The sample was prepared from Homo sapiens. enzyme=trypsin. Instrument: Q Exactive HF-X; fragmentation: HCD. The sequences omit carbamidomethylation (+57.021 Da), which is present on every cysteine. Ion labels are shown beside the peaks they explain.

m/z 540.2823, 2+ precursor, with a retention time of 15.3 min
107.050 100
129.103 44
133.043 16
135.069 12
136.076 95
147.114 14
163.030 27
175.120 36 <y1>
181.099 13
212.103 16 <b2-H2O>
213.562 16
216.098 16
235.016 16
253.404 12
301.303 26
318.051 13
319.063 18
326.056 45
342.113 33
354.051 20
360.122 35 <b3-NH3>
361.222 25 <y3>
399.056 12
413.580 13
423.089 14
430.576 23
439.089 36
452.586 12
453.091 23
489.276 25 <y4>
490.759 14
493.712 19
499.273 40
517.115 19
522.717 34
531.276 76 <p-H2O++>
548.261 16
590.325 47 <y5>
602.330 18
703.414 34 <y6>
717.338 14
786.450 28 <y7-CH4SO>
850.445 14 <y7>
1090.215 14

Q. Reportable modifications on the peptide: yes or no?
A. Yes, the peptide carries oxidation on M3.

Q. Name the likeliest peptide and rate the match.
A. {"QTM[Oxidation]LTQSVR": "99%"}

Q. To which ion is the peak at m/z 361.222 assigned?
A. At m/z 361.222: y3, corresponding to the last 3 residues (SVR), charge 1+.